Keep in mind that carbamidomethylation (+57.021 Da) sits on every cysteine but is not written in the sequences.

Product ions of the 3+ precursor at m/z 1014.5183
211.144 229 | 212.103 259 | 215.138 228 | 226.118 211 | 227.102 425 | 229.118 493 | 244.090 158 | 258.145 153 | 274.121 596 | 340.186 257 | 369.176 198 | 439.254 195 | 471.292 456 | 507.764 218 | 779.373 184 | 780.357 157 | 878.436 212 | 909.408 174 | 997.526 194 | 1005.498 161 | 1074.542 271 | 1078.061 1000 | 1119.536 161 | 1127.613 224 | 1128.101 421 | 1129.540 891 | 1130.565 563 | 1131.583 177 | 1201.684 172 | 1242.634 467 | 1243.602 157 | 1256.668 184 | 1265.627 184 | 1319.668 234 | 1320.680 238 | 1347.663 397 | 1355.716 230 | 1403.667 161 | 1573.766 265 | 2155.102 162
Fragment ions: {"507.764": "y10++", "1129.540": "y11", "1242.634": "y12", "1355.716": "y13", "2155.102": "y20", "1078.061": "y20++", "1127.613": "y21++", "1320.680": "y25++", "274.121": "b2", "1347.663": "b12", "1573.766": "b14", "1319.668": "a12", "258.145": "int(SGL)", "340.186": "int(PEI)"}
Top candidate: ICQESGLVPIVEPEILIDGTHDLATTAK with a sodium ion in place of a proton (+21.982 Da) (unlocalised), 40%

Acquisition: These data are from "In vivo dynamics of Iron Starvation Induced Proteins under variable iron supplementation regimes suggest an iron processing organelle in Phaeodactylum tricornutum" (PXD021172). Derived from Phaeodactylum tricornutum. Experimental condition: material: cells. Peptides were generated by digestion with trypsin. The instrument was Q Exactive Plus.